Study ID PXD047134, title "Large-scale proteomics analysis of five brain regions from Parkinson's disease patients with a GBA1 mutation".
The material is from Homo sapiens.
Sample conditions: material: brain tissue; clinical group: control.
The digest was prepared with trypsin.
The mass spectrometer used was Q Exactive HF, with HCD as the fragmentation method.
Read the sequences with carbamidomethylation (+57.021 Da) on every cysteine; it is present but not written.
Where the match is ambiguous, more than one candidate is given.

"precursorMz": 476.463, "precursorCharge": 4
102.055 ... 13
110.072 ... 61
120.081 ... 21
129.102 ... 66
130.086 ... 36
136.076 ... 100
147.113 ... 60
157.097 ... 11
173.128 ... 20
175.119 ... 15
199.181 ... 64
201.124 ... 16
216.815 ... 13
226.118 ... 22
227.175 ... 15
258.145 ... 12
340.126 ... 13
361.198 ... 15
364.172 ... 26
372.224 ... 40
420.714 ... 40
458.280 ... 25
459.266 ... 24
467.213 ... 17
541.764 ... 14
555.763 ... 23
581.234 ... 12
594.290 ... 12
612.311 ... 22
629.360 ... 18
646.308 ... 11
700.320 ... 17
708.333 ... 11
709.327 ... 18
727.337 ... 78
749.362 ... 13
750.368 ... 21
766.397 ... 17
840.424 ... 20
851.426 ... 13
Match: KTDYECTGSNATYHGAK (confidence 60%)
Observed mass: 1901.823 Da
Peak identities:
* 136.076 = Imm-Y
* 129.102 = y1-H2O
* 110.072 = Imm-H
* 147.113 = y1
* 130.086 = y1-NH3
* 226.118 = y6(3+)
* 201.124 = y2-NH3
* 102.055 = Imm-E
* 258.145 = y3-NH3
Likely interfering peptide: LLDHDNVK, 2+, precursor 477.26. Ions: b2 227.175, b5 594.290, y5 612.311, b6 708.333, y6 727.337, y7 840.424